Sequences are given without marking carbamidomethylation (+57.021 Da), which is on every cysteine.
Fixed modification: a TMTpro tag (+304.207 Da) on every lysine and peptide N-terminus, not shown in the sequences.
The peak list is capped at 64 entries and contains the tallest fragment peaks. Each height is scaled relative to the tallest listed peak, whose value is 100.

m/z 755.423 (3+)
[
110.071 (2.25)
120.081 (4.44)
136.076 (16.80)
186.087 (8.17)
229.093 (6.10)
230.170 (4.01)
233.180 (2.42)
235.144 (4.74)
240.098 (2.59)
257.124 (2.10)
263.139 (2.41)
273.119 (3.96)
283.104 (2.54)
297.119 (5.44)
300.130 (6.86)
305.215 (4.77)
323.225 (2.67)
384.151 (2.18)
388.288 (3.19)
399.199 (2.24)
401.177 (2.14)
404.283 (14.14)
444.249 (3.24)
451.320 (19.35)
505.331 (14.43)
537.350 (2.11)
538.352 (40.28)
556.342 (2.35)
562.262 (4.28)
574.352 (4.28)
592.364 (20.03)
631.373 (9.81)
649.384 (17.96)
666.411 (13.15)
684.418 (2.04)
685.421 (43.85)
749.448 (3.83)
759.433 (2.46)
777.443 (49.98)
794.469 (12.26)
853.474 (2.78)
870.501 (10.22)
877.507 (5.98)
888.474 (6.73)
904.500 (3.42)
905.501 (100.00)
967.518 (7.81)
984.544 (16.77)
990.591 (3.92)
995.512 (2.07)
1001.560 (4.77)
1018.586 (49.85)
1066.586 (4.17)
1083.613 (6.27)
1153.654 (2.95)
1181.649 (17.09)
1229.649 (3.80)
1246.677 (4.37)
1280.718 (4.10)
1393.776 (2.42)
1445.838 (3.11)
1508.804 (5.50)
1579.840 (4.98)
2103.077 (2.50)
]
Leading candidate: VTSGQQIYVNNAFSK (secure, 99%)
Chemical formula: C89[13C]14H164N22[15N]4O30
Theoretical neutral mass: 2263.2458 Da
Explained intensity: 88%
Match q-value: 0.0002
Protein match: NACHT and WD repeat domain containing 2 (Nwd2, A0A0G2JZT1)
Location: 604-618
Assignments: 120.081 F immonium | 136.076 Y immonium | 186.087 int(GQ) | 229.093 int(NN) | 235.144 int(YV-CO) | 257.124 int(QQ) | 263.139 int(YV) | 273.119 int(SGQ) | 300.130 int(NNA) | 305.215 tag ion | 399.199 int(VNNA) | 401.177 int(SGQQ) | 404.283 b1 | 451.320 y1 | 505.331 b2 | 538.352 y2 | 574.352 b3-H2O | 592.364 b3 | 631.373 b4-H2O | 649.384 b4 | 685.421 y3 | 749.448 a5 | 759.433 b5-H2O | 777.443 b5 | 853.474 y5-NH3 | 870.501 y5 | 877.507 a6 | 888.474 b6-NH3 | 905.501 b6 | 967.518 y6-NH3 | 984.544 y6 | 990.591 a7 | 1001.560 b7-NH3 | 1018.586 b7 | 1066.586 y7-NH3 | 1083.613 y7 | 1153.654 a8 | 1181.649 b8 | 1229.649 y8-NH3 | 1246.677 y8 | 1280.718 b9 | 1508.804 b11 | 1579.840 b12

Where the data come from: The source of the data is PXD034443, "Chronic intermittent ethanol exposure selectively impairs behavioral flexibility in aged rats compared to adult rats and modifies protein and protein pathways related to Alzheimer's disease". Sample origin: Rattus norvegicus. Experimental condition: material: hippocampus; time: aged (70 weeks old at start); tmt mix: ethanol gavage and water gavage rats; fraction: 12. Digested with trypsin. Instrument | Q Exactive HF.